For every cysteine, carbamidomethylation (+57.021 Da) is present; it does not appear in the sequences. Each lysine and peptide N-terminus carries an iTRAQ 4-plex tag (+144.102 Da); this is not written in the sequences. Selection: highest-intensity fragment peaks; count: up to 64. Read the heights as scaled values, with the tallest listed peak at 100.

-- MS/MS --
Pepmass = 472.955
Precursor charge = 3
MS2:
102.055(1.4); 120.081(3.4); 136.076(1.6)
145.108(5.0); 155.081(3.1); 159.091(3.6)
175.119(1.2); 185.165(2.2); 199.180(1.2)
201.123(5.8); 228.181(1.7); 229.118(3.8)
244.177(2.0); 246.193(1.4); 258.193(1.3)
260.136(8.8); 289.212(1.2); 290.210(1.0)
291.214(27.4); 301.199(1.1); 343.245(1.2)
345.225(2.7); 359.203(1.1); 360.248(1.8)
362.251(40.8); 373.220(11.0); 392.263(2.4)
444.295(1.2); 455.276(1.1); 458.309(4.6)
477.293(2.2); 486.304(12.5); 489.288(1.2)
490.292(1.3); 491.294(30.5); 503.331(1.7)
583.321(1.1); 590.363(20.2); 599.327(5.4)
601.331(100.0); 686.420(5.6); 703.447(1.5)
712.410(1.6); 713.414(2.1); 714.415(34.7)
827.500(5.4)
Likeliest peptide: DLLDLLVEAK (99%)
PTMs: only the fixed ones; Chemical formula: C59[13C]6H113N13[15N]2O19; Intensity explained: 87%; Cleavages seen: 9 of 9; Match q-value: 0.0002; Order taken from the database: none
Ion assignments: immonium E (102.055), cleaved tag (145.108), internal LD-CO (201.123), internal LD (229.118), b1 (260.136), y1 (291.214), a2 (345.225), y2 (362.251), b2 (373.220), a3 (458.309), b3 (486.304), y3 (491.294), b4-H2O (583.321), y4 (590.363), b4 (601.331), y5-NH3 (686.420), y5 (703.447), b5 (714.415), b6 (827.500)

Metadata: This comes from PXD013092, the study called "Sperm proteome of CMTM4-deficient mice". The origin of the sample is Mus musculus. Sample details: material: sperm; itraq mix: Cmtm4 knockout and wild type. Peptides were produced with trypsin as the protease. Measurements were performed with Q Exactive as the instrument.